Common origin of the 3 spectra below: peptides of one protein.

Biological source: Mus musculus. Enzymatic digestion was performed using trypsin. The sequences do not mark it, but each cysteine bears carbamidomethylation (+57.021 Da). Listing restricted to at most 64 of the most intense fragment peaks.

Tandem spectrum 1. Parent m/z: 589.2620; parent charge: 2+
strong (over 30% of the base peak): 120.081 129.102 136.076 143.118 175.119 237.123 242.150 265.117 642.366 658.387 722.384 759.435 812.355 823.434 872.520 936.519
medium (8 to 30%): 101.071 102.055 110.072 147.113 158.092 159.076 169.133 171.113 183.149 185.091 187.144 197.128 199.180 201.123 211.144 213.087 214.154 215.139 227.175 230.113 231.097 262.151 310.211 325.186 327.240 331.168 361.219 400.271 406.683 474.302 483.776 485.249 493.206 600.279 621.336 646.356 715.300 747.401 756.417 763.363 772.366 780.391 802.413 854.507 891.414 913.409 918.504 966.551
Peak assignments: y1 (175.119) | y3 (485.249) | y4 (600.279) | y5 (715.300) | y6 (812.355) | y6++ (406.683) | y7 (913.409) | b2 (265.117) | y1-NH3 (158.092) | a2 (237.123) | F immonium (120.081) | Y immonium (136.076)
Rank 1: TYTPDDYFR, high, 99%
Further peaks fit a co-eluting peptide: GAILTTM[+15.9949]LVSR, charge 2, m/z 589.33; its peaks: b3 (242.150) | y2 (262.151) | y3 (361.219) | y4 (474.302) | y5 (621.336) | y6 (722.384) | y7 (823.434) | y8 (936.519)

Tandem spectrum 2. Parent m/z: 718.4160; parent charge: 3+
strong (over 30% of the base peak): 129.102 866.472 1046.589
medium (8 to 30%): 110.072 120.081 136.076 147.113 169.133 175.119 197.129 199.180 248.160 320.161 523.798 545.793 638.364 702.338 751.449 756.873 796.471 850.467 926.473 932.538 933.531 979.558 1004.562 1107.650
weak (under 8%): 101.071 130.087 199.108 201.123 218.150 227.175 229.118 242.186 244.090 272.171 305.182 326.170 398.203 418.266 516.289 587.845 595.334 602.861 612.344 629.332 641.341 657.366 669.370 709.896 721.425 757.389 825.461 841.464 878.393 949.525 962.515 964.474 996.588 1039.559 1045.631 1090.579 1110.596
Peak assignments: y1 (147.113) | y2 (218.150) | y3 (305.182) | y4 (418.266) | y7 (721.425) | y8 (850.467) | y10 (1046.589) | y10++ (523.798) | y11++ (587.845) | b6 (638.364) | b7 (751.449) | b8 (866.472) | b9 (979.558) | b10 (1107.650) | b11++ (602.861) | y1-H2O (129.102) | y1-NH3 (130.087) | y2-NH3 (201.123) | PV-CO internal (169.133) | PV internal (197.129) | LI-CO internal (199.180) | LI internal (227.175) | ID internal (229.118) | IK internal (242.186) | PVE internal (326.170) | PVEFGV internal (629.332) | F immonium (120.081)
Rank 1: RPSSPLIDIKPVEFGVLSAK, high, 99%

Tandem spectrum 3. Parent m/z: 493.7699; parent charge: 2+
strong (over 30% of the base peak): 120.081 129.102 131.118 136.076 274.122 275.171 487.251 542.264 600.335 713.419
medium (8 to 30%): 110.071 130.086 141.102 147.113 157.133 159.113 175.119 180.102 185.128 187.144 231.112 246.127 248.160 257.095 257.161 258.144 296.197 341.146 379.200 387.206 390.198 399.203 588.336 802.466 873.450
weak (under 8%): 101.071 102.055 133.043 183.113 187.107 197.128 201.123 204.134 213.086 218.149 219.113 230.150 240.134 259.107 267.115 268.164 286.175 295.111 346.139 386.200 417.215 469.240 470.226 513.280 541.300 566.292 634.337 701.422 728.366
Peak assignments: y1 (147.113) | y2 (275.171) | y3 (390.198) | y4 (487.251) | y5 (600.335) | y6 (713.419) | y7 (873.450) | b2 (274.122) | b3 (387.206) | y1-H2O (129.102) | y1-NH3 (130.086) | y2-H2O (257.161) | y2-NH3 (258.144) | y4-H2O (469.240) | y4-NH3 (470.226) | a2 (246.127) | PD internal (213.086) | PDQ internal (341.146) | Q immonium (101.071) | C(cam) immonium (133.043)
Rank 1: ICLLPDQK, high, 99%

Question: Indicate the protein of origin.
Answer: Synaptotagmin-17 (Syt17, Q920M7).

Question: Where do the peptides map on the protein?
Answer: RPSSPLIDIKPVEFGVLSAK (112-131), TYTPDDYFR (143-151), ICLLPDQK (229-236).

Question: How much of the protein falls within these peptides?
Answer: 37/470 residues (8%).